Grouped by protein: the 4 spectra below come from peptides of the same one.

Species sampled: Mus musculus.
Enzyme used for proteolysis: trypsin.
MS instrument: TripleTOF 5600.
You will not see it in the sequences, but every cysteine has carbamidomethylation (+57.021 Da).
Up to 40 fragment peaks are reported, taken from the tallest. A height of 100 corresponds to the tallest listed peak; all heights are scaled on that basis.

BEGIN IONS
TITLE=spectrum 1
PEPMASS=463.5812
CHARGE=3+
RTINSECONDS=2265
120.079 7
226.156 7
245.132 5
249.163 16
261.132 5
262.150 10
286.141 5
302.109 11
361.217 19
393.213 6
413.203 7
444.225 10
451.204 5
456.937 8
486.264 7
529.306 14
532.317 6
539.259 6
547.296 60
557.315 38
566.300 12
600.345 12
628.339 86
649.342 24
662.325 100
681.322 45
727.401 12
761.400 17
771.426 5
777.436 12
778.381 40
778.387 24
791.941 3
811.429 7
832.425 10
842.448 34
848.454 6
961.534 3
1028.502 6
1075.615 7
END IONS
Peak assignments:
262.150: y2 +SR
361.217: y3 +V
547.296: y4 +W
662.325: y5 +D
761.400: y6 +V
832.425: y7 +A
444.225: b4
557.315: b5 +L
628.339: b6 +A
727.401: b7 +V
842.448: b8 +D
1028.502: b9 +W
413.203: b8-NH3++
529.306: a5
600.345: a6
286.141: int AVD
Best candidate: RAESLAVDWVSR 0.99

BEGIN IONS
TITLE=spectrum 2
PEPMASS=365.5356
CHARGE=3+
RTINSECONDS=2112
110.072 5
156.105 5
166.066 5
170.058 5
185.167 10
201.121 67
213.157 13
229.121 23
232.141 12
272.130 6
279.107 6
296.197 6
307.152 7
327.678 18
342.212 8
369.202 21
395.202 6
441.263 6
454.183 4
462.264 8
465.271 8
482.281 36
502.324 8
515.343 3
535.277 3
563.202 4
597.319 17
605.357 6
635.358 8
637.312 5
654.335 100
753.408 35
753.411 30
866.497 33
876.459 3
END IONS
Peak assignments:
232.141: y2 +GR
369.202: y3 +H
482.281: y4 +L
597.319: y5 +D
654.335: y6 +G
327.678: y6++
753.408: y7 +V
866.497: y8 +L
229.121: b2 +DL
441.263: b4 +LV
637.312: y6-NH3
201.121: a2
110.072: Imm-H
Best candidate: DLLVGDLHGR 0.99

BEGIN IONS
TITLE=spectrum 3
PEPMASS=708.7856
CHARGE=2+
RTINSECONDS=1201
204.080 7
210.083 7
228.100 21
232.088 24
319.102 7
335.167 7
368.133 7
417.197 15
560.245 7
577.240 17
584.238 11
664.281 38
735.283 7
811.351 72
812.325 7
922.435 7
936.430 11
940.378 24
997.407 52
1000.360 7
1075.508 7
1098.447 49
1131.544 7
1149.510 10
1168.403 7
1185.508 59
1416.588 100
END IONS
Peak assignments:
577.240: y5
664.281: y6 +S
811.351: y7 +F
940.378: y8 +E
997.407: y9 +G
1098.447: y10 +T
1185.508: y11 +S
319.102: b3 +ACS
1000.360: b9
584.238: y11-H2O++
735.283: b7-H2O
1168.403: b11-NH3
204.080: a2
Best candidate: ACSTGEFSCANGR 0.99

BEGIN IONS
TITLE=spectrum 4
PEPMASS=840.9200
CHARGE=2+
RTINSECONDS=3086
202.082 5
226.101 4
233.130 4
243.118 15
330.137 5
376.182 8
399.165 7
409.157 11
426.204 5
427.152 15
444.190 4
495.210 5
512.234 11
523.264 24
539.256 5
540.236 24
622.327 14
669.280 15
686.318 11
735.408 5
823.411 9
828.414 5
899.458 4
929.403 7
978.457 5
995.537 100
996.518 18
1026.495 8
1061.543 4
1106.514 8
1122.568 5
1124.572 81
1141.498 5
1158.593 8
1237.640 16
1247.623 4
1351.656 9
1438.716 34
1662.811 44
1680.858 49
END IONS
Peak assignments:
523.264: y4
622.327: y5 +V
735.408: y6 +L
995.537: y8 +PY
1124.572: y9 +E
1237.640: y10 +I
1438.716: y12 +SN
330.137: b3 +QNS
444.190: b4 +N
686.318: b6 +IE
1158.593: b10
427.152: b4-NH3
539.256: b5-H2O
540.236: b5-NH3
669.280: b6-NH3
929.403: b8-NH3
202.082: int NS
Best candidate: QNSNIEPYLVFSNR 0.99

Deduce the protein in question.
Low-density lipoprotein receptor-related protein 2 (Lrp2, A2ARV4).